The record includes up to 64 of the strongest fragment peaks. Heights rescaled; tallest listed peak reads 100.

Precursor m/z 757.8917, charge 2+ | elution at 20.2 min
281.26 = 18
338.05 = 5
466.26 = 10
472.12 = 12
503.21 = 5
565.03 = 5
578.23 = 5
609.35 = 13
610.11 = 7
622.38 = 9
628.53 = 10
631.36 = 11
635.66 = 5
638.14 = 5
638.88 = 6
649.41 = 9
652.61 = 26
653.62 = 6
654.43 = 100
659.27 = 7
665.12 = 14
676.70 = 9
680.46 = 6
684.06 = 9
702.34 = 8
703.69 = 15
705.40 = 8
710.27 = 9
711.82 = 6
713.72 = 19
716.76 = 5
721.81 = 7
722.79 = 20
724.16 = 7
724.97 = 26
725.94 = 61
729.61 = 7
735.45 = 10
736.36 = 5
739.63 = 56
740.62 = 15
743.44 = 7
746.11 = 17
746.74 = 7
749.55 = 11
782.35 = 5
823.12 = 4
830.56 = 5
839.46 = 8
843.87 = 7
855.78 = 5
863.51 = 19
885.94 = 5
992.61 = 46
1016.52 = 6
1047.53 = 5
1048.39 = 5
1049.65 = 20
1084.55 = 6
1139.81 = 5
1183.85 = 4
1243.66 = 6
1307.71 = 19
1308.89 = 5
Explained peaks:
ion	m/z
y4	466.26
y6	652.61
y6 isotope	653.62
y12++	654.43
y13++	722.79
b8	863.51
y9	992.61
b10	1049.65
y12	1307.71
y12 isotope	1308.89
Putative peptide: AK(+8)PAM(ox)PQDSVPSPR(+10)
Chance of being right: 0.99
PTMs: a heavy SILAC label on K2, oxidation on M5 and a heavy SILAC label on R14
Calculated mass: 1513.7678 Da
Matched intensity: 33%
Backbone bonds with an ion: 5 of 13
Protein: ATP-citrate synthase (Acly, Q3V117)
Protein's organism: Mus musculus
Order not shown by the fragments: P3-M5, P6-D8, S9-V10, P11-R14

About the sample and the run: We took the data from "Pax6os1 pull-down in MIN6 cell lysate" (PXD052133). Species of origin: Mus musculus. RNA pull-down to identify proteins binding the lncRNA Pax6os1 in the mouse insulinoma beta cell line MIN6. In vitro transcribed aptamer-tagged Pax6os1 or a control Slc16a1 3' UTR RNA was incubated with heavy or light SILAC-labelled MIN6 lysates respectively, and the eluates were mixed and analysed in two replicate sets. Proteins were cut into peptides with trypsin. Which instrument and fragmentation? Orbitrap Fusion and CID. The fragment scans are low resolution (about ±0.5 m/z).